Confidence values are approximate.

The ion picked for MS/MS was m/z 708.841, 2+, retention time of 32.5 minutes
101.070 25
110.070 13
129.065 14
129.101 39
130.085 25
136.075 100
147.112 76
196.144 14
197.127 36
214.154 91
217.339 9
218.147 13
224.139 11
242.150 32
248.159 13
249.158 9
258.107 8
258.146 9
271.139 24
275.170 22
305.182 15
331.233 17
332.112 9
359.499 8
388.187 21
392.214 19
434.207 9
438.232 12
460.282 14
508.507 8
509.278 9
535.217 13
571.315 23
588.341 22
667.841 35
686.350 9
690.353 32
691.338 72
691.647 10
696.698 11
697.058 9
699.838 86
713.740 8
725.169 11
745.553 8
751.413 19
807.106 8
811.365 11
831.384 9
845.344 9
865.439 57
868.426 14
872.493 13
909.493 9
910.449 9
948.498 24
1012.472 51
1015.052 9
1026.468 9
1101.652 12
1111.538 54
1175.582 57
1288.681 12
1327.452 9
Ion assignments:
| m/z | ion |
|---|---|
| 147.112 | y1 |
| 331.233 | y3 |
| 460.282 | y4 |
| 588.341 | y5 |
| 751.413 | y6 |
| 865.439 | y7 |
| 1012.472 | y8 |
| 242.150 | b2 |
| 129.101 | y1-H2O |
| 130.085 | y1-NH3 |
| 571.315 | y5-NH3 |
| 1111.538 | y9-CH4SO |
| 224.139 | b2-H2O |
| 388.187 | b3-NH3 |
| 535.217 | b4-NH3 |
| 101.070 | a1 |
| 214.154 | a2 |
| 699.838 | precursor-H2O++ |
| 258.107 | internal QE |
| 136.075 | Y immonium |
Proposed peptide: QLYM[+15.9949]NYQEALK
ID confidence: 0.99
PTMs: oxidation on M4 | Molecular formula: C63H97N15O20S | Monoisotopic mass: 1415.6755 Da | Explained intensity: 53% | Backbone bonds with an ion: 8 of 10 | Protein: Ras-associated and pleckstrin homology domains-containing protein 1 (RAPH1, Q70E73) | Taxon: Homo sapiens | Measured neutral mass: 1415.667 Da | Order taken from the database: Q1-L2, A9-L10

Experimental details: In terms of species, the sample is from Homo sapiens. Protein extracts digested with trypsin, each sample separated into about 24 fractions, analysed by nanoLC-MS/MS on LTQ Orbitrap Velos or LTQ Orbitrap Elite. Proteins were proteolysed with trypsin. Precursors were fragmented using HCD.